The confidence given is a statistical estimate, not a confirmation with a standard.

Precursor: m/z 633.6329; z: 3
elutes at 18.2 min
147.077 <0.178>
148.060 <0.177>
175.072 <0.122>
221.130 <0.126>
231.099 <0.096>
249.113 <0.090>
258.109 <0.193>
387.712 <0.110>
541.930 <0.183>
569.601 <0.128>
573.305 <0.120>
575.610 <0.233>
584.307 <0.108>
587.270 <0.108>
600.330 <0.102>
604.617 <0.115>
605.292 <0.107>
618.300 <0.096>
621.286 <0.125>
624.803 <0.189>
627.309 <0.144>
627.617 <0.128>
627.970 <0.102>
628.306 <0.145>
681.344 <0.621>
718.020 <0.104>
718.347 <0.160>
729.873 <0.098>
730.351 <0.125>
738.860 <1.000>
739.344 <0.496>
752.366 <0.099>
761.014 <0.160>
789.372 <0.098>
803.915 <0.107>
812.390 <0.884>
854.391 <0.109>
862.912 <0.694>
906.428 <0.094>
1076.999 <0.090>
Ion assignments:
  148.06 y1 +E
  387.71 y6 2+
  573.31 y9 2+ +KNE
  681.34 y11 2+ +SE
  738.86 y12 2+ +D
  812.39 y13 2+ +F
  541.93 y13 3+
  862.91 y14 2+ +T
  575.61 y14 3+
  906.43 y15 2+ +S
  175.07 b2 +SS
  730.35 y12-NH3 2+
  854.39 y14-NH3 2+
  258.11 b3-H2O
  147.08 a2
Proposed sequence: SSTFDSEKNESRRNLE, 0.99
Modified residues: none
Calculated monoisotopic mass: 1897.8766 Da
Precursor mass error: +0.1 ppm
Explained intensity: 59%
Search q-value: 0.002
From protein: LIM domain and actin-binding protein 1 (LIMA1, Q9UHB6)
Residues: 243-258
Organism: Homo sapiens

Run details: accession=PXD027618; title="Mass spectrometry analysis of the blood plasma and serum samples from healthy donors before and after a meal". Sample from Homo sapiens. There was no protease digestion in this experiment. Instrument | Q Exactive HF.